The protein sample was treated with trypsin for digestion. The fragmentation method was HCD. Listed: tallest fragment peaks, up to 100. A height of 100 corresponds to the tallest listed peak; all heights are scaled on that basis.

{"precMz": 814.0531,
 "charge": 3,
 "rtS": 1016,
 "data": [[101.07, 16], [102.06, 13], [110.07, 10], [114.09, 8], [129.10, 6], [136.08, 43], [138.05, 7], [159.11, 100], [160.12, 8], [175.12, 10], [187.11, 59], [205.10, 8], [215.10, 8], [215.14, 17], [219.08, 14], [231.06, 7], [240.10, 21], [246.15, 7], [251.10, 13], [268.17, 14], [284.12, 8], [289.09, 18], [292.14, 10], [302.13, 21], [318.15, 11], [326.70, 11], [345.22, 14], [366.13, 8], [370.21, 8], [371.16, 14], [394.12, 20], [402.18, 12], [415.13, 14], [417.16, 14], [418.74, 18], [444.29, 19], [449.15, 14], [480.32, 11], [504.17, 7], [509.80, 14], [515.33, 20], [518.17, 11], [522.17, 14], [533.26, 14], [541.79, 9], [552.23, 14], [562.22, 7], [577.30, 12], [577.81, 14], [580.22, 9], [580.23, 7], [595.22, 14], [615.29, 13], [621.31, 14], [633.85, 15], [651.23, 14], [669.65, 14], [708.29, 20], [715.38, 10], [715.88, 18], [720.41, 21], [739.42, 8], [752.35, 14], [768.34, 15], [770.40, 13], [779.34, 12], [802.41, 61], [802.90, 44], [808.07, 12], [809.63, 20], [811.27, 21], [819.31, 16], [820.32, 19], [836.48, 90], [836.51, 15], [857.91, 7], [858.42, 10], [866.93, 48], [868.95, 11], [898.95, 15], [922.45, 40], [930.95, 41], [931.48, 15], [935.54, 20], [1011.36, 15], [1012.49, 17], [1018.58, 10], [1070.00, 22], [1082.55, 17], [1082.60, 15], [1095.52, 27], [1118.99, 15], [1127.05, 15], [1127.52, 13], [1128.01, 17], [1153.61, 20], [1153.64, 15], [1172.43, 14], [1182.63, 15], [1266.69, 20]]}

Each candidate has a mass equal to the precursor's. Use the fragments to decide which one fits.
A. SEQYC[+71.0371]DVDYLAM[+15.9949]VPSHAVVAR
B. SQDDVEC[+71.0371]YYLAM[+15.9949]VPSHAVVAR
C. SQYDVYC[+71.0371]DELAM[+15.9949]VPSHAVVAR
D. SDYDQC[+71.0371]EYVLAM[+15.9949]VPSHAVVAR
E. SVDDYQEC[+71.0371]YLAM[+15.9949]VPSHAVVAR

(E)
Count the b and y ions that match: 17 for A, 17 for B, 15 for C, 16 for D and 28 for E.

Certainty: fairly confident, 90%
Assigned peaks: Q immonium (101.07), E immonium (102.06), H immonium (110.07), Y immonium (136.08), a2 (159.11), y1 (175.12), b2 (187.11), y2 (246.15), b3-H2O (284.12), b3 (302.13), int AM[+15.9949]V (318.15), y6++ (326.70), y3 (345.22), y7++ (370.21), b4 (417.16), y8++ (418.74), y4 (444.29), y5 (515.33), y10++ (541.79), a5 (552.23), b5-H2O (562.22), b5 (580.22), int YQEC[+71.0371] (595.22), y12++ (633.85), b6 (708.29), y13++ (715.38), y7 (739.42), y14-CH4SO++ (770.40), y14++ (802.41), b7-H2O (819.31), y8 (836.48), y15-H2O++ (857.91), y15-NH3++ (858.42), y15++ (866.93), y16-CH4SO++ (898.95), y16-NH3++ (922.45), y16++ (930.95), y9 (935.54), b8 (1011.36), y17++ (1012.49), y10-CH4SO (1018.58), y18++ (1070.00), y19-CH4SO++ (1095.52), y19-NH3++ (1118.99), y19++ (1127.52), y11 (1153.61), y12 (1266.69)